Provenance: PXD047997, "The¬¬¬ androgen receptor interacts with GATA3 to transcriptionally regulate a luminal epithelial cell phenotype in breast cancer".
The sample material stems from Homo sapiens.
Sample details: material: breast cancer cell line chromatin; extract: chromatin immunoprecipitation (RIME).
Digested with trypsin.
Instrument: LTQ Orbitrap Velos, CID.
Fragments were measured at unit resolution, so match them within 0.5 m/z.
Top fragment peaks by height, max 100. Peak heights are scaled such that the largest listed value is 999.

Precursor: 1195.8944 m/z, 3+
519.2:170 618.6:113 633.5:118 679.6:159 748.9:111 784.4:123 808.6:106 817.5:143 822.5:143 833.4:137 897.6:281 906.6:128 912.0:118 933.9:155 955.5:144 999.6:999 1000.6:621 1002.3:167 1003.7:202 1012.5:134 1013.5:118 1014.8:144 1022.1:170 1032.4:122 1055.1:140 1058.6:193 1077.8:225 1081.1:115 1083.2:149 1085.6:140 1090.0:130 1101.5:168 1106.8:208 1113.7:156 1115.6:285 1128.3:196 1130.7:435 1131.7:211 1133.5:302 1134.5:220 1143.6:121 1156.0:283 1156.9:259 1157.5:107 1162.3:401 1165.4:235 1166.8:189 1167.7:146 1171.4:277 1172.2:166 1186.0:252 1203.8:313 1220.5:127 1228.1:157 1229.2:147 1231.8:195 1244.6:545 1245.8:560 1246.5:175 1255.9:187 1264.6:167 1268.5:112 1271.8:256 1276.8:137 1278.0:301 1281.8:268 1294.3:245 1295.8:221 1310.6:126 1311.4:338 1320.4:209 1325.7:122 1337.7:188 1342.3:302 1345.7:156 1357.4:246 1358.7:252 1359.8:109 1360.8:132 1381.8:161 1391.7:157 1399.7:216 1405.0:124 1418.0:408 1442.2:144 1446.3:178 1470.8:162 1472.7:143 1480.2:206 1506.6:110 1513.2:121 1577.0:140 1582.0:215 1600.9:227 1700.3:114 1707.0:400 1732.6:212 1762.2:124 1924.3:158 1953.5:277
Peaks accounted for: 679.6 y11++, 955.5 y15++, 999.6 y8, 1000.6 y8 M+1, 1058.6 b18++, 1130.7 y9, 1131.7 y9 M+1, 1244.6 y10, 1294.3 b22++, 1342.3 y22++, 1399.7 b24++, 1470.8 y12, 1513.2 b26++, 1600.9 y26++, 1700.3 y28++
Rank 1: ADAQQNKFN(deam)KDQQ(deam)SAFYEILNMPNLNEEQR, 0.15; alternatively ADAQQNKFN(deam)KDQ(deam)QSAFYEILNMPNLNEEQR, 0.15; alternatively ADAQQN(deam)KFN(deam)KDQQSAFYEILNMPNLNEEQR, 0.10; alternatively ADAQQNKFNKDQ(deam)Q(deam)SAFYEILNMPNLNEEQR, 0.05
These differ only in where the modification sits.
Precursor neutral mass: 3584.661 Da